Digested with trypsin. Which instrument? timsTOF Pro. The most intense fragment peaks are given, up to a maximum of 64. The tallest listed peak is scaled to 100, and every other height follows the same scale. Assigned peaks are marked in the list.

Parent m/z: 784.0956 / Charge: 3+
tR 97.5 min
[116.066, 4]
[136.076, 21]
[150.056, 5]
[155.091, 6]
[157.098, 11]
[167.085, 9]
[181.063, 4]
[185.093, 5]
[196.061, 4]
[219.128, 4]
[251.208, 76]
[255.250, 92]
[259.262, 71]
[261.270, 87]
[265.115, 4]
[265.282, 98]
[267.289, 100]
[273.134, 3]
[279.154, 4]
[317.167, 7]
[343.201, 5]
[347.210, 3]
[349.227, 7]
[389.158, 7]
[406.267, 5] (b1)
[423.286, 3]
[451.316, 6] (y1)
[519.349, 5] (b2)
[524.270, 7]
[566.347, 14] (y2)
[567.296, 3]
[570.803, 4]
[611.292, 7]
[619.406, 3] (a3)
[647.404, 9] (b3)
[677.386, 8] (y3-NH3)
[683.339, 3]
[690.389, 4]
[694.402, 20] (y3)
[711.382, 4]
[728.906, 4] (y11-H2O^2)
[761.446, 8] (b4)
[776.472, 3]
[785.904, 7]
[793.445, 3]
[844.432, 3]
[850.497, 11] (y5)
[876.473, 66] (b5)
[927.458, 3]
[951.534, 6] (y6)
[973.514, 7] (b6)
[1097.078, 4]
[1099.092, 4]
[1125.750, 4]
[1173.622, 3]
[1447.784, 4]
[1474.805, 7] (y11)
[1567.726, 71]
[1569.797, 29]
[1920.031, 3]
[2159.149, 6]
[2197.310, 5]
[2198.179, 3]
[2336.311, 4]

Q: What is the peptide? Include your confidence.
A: [TMTpro]-TLQNDPPSLETGVQDK[TMTpro]
Reliability: 99%
Close rivals: nothing close

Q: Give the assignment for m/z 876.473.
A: m/z 876.473 represents b5, namely the first 5 residues (TLQND), charge 1+.

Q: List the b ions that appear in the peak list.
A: b1, b2, b3, b4, b5 and b6.

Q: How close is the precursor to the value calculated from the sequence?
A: Taking 784.0964 as the calculated m/z, the error equals -1.0 ppm.

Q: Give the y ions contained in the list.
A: y1, y2, y3, y5, y6 and y11.